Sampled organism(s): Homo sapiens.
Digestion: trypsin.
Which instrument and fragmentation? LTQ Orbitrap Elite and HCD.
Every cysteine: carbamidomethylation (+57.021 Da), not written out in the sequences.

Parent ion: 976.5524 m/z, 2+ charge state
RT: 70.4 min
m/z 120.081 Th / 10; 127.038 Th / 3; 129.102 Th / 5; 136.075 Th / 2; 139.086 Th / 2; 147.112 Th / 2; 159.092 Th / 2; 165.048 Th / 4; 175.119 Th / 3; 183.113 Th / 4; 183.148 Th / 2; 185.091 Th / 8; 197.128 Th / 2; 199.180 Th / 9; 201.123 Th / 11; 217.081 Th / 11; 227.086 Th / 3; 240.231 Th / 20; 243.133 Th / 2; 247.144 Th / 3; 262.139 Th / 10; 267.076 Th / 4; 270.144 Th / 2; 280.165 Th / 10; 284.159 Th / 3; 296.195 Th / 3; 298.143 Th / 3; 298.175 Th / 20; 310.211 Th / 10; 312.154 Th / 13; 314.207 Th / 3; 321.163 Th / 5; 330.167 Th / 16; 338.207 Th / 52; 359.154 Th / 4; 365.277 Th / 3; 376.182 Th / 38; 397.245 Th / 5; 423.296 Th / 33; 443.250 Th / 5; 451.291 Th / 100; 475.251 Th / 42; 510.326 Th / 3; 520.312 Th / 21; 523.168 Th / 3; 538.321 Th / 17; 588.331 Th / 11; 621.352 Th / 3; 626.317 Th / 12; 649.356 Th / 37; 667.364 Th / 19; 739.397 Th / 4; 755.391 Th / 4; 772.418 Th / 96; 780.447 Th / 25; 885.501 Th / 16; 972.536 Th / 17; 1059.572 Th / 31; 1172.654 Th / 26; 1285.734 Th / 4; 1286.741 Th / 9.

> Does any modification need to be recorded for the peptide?
Yes, cyclisation to pyroglutamate on the N-terminus.

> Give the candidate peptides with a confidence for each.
{"(-17.03)-QIIISEIISSLPSIVNDK": "99%"}

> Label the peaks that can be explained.
* 147.112 = y1+
* 262.139 = y2+
* 376.182 = y3+
* 475.251 = y4+
* 588.331 = y5+
* 772.418 = y7+
* 885.501 = y8+
* 972.536 = y9+
* 1059.572 = y10+
* 1172.654 = y11+
* 1285.734 = y12+
* 338.207 = b3+
* 451.291 = b4+
* 538.321 = b5+
* 667.364 = b6+
* 780.447 = b7+
* 129.102 = y1-H2O+
* 359.154 = y3-NH3+
* 755.391 = y7-NH3+
* 520.312 = b5-H2O+
* 649.356 = b6-H2O+
* 197.128 = a2+
* 310.211 = a3+
* 423.296 = a4+
* 510.326 = a5+
* 183.113 = int. IS-H2O
* 185.091 = int. PS
* 201.123 = int. IS
* 217.081 = int. SE
* 243.133 = int. EI
* 280.165 = int. SLP-H2O
* 296.195 = int. IIS-H2O
* 298.175 = int. SLP
* 312.154 = int. ISE-H2O
* 314.207 = int. IIS
* 330.167 = int. ISE
* 397.245 = int. PSIV
* 443.250 = int. IISE
* 626.317 = int. PSIVND